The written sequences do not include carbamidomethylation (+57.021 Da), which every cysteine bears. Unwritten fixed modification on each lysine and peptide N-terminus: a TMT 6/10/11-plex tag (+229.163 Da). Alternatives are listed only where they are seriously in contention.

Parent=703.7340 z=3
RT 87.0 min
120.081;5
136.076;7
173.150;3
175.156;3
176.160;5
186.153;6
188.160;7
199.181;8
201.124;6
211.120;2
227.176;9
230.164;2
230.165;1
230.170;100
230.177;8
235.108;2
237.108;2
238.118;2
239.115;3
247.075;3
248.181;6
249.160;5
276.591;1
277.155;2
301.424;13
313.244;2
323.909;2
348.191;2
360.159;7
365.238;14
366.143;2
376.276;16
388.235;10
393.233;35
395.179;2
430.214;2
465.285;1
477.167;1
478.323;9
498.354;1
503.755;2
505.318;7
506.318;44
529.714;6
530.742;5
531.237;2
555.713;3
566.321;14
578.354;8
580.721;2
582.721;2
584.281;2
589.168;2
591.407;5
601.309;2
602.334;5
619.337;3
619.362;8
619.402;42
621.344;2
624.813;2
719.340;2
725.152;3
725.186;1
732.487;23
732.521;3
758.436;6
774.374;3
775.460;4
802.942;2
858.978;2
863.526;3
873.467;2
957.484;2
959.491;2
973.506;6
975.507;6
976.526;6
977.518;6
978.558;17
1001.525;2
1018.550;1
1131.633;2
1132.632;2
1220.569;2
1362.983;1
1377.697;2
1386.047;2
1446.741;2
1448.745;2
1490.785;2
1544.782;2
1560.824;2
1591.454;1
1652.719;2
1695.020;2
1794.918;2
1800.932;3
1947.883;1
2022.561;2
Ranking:
* YLLLMDLQDRNEK (high)
Monoisotopic mass: 2108.1706 Da | Precursor mass error: +4.6 ppm | Backbone bonds with an ion: 11 of 12 | From protein: NADP-dependent malic enzyme (Me1, P06801) | Residues: 72-84 | Neutral mass: 2108.180 Da | Order taken from the database: Q8-D9
Ion assignments: whole tag (230.17); b2 (506.32); b3 (619.40); b1 (393.23); b4 (732.49); b6 (978.56); y1 (376.28); a1 (365.24); y7++ (566.32); y4++ (388.24); a2 (478.32); internal-LL (227.18); y3 (619.36); internal-LL-CO (199.18); internal-LMD (360.16); y2 (505.32); imm. Y (136.08); y4-NH3 (758.44); y3-NH3 (602.33); a3 (591.41); y4 (775.46); internal-MD (247.08); b5 (863.53); y7 M+1 (1132.63); y12++ (858.98); y9 (1377.70); y7 (1131.63); y10 (1490.79); y6-NH3 (1001.53); b11++ (802.94); y5-NH3 (873.47); y6 (1018.55)

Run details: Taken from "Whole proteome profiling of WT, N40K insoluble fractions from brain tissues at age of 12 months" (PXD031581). Organism(s): Mus musculus. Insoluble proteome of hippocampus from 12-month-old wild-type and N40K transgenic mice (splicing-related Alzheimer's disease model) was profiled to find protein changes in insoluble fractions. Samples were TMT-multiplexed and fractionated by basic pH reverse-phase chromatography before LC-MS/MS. The protease here was trypsin. MS2 spectra: HCD, acquired on Q Exactive HF.